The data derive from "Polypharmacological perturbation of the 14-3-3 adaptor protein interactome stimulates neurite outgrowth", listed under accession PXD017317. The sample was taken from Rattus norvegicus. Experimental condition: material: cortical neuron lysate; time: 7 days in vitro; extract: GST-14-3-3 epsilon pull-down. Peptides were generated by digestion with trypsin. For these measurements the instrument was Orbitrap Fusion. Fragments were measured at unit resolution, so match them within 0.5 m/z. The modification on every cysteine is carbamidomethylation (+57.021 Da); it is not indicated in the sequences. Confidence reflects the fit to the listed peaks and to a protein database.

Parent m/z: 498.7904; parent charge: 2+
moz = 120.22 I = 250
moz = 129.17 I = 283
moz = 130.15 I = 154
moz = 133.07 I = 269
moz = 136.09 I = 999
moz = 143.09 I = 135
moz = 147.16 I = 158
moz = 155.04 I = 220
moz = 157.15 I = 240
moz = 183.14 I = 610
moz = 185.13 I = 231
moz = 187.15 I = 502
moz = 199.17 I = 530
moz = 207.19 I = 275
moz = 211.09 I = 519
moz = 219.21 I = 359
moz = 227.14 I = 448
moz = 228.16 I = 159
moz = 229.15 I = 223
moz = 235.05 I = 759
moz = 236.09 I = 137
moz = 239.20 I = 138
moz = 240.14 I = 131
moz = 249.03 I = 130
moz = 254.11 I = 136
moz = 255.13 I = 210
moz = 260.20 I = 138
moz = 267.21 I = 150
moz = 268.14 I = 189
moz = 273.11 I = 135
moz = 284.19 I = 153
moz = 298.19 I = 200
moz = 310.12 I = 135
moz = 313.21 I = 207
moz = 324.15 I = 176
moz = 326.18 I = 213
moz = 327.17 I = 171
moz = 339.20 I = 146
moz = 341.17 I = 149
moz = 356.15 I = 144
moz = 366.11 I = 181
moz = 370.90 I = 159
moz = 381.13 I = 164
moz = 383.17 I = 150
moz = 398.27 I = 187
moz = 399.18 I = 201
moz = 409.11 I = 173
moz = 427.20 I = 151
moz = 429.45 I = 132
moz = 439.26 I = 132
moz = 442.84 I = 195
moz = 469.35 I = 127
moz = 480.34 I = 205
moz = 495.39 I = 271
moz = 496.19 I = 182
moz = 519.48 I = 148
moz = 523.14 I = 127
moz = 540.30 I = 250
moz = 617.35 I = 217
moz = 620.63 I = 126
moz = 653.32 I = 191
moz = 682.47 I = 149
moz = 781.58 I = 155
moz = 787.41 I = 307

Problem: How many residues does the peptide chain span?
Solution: Length: 10 residues.

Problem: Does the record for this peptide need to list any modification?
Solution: None to report.

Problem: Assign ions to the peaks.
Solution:
* 199.17 = a(2)
* 211.09 = y(2)-H2O
* 227.14 = b(2)
* 229.15 = y(2)
* 326.18 = y(3)
* 399.18 = b(4)
* 298.19 = b(3)
* 653.32 = b(7)-H2O
* 381.13 = b(4)-H2O
* 427.20 = y(4)

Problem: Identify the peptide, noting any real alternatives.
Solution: {"LLATNGTPLP": 0.99}

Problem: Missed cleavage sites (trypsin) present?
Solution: None.

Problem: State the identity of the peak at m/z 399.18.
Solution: The ion b(4) accounts for m/z 399.18: the first 4 residues (LLAT), charge 1+.

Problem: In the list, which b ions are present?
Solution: b2, b3 and b4.